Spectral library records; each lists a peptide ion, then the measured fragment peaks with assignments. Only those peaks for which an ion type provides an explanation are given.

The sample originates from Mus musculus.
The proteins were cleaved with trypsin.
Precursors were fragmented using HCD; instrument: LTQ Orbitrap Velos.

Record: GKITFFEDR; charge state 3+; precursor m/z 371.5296
'84.045': 31 (imm E-18)
'84.081': 94 (imm K-17)
'86.097': 61 (imm L/I)
'102.055': 21 (imm E)
'112.088': 23 (imm R-17)
'120.081': 999 (imm F)
'158.093': 71 (y1-17)
'169.097': 11 (b2-17)
'175.119': 229 (y1)
'186.124': 73 (b2)
'215.141': 11 (internal IT)
'221.128': 20 (internal TF-28)
'249.123': 36 (internal TF)
'273.119': 42 (y2-17)
'277.118': 15 (internal FE)
'281.198': 58 (b3-18)
'290.145': 165 (y2)
'299.208': 21 (b3)
'382.247': 20 (b4-18)
'400.257': 34 (b4)
'402.165': 24 (y3-17)
'419.188': 185 (y3)
'519.326': 10 (a5)
'529.311': 13 (b5-18)
'547.321': 15 (b5)
'566.257': 90 (y4)
Confidence: confident